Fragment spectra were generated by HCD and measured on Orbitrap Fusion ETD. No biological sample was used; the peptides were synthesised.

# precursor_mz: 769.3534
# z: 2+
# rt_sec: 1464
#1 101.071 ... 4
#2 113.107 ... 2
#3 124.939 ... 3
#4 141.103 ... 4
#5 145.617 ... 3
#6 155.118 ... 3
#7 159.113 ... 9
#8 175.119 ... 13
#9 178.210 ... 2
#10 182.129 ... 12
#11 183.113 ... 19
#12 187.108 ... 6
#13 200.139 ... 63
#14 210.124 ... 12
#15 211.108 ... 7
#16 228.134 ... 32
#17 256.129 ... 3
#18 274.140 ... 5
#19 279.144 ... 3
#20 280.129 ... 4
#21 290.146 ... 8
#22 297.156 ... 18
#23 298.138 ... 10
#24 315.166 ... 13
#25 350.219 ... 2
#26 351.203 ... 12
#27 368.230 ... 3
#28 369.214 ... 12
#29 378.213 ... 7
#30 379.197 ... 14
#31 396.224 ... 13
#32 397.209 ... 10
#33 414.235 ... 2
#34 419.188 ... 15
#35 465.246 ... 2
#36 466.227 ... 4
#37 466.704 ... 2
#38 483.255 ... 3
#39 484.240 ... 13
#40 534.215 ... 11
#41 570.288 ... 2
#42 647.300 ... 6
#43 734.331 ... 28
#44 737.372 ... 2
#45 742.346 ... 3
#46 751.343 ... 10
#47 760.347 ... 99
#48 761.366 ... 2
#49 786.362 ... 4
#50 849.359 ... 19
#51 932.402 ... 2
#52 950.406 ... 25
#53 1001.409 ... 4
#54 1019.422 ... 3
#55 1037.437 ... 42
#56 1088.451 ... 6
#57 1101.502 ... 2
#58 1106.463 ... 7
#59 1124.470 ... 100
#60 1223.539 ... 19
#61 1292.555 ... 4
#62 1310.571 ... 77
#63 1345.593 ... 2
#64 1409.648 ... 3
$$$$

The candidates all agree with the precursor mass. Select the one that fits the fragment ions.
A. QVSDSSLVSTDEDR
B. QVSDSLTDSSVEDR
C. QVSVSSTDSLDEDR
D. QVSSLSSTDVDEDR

Candidate C: QVSVSSTDSLDEDR. The b and y ions that match come to 9 for A, 8 for B, 16 for C and 10 for D.

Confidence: firm
Explained peaks:
a1 101.071
int VS-CO 159.113
y1 175.119
int VS 187.108
a2 200.139
b2-H2O 210.124
b2-NH3 211.108
b2 228.134
int SVS-H2O 256.129
int SVS 274.140
y2 290.146
b3-H2O 297.156
b3-NH3 298.138
b3 315.166
b4-H2O 396.224
b4-NH3 397.209
b4 414.235
y3 419.188
y8-H2O 2+ 466.704
b5-H2O 483.255
b5-NH3 484.240
y4 534.215
b6-H2O 570.288
y5 647.300
y6 734.331
parent-H2O 2+ 760.347
b8-H2O 786.362
y7 849.359
y8-H2O 932.402
y8 950.406
y9-H2O 1019.422
y9 1037.437
b11-H2O 1101.502
y10-H2O 1106.463
y10 1124.470
y11 1223.539
y12-H2O 1292.555
y12 1310.571
y13 1409.648